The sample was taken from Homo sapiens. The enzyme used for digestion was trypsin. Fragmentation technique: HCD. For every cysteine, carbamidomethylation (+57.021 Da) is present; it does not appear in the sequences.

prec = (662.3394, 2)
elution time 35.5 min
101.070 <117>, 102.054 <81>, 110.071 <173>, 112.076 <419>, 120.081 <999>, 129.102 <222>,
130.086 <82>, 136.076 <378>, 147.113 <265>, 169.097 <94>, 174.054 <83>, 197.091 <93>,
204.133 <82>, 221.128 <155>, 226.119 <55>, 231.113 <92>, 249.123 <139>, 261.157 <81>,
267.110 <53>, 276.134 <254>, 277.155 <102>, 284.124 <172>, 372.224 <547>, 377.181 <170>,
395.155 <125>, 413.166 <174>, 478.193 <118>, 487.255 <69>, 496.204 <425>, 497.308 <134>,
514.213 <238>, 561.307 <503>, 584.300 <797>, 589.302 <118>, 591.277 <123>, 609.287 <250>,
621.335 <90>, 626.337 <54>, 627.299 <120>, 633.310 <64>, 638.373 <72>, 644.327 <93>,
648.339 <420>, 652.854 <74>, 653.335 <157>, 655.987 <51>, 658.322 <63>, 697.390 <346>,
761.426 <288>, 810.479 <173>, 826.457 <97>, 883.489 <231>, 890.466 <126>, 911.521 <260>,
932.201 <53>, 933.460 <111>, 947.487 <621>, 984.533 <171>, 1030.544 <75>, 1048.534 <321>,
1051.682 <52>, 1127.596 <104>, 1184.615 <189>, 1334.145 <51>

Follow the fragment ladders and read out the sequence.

The precursor ion (m/z 662.3394, charge 2+) has a neutral mass of 1322.664 Da.

Start at 19.018 (water plus a proton) and follow the y series from the C-terminus:
y1 147.113: +128.095 = K
y2 204.133: +57.020 = G
y4 372.224: +168.091 = a gap that fits A + P (order open)
y5 487.255: +115.031 = D
y6 584.300: +97.045 = P
y7 697.390: +113.090 = L/I
y8 810.479: +113.089 = L/I
y9 911.521: +101.042 = T
y11 1127.596: +216.075 = a gap that fits D + T, or E + S (order open)
y12 1184.615: +57.019 = G
Going from the last y ion to the whole peptide (MH+): 139.06 = P with the terminal +42.01

b series, N-terminal end first, starting from the mass of a proton (1.007):
b ion 197.091: +196.084 = a gap, not read here
b ion 284.124: +87.033 = S
b ion 413.166: +129.042 = E
b ion 514.213: +101.047 = T
b ion 627.299: +113.086 = L/I

The steps fix [+42.0106]-PGSETLLPD[168.091]GK, where a mass stands for residues that they leave open. Each L may be isoleucine.

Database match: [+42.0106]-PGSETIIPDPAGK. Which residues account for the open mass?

- PA: calculated 168.090, observed 168.091
Peptide mass: 1322.672 Da (calculated).

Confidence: confident, 99%
Ion assignments: 102.054 -> Imm-E; 112.076 -> a1; 129.102 -> y1-H2O; 130.086 -> y1-NH3; 147.113 -> y1; 169.097 -> a2; 197.091 -> b2; 204.133 -> y2; 226.119 -> int PAG; 284.124 -> b3; 372.224 -> y4; 395.155 -> b4-H2O; 413.166 -> b4; 487.255 -> y5; 496.204 -> b5-H2O; 514.213 -> b5; 584.300 -> y6; 609.287 -> b6-H2O; 627.299 -> b6; 653.335 -> p-H2O^2+; 697.390 -> y7; 810.479 -> y8; 911.521 -> y9; 1127.596 -> y11; 1184.615 -> y12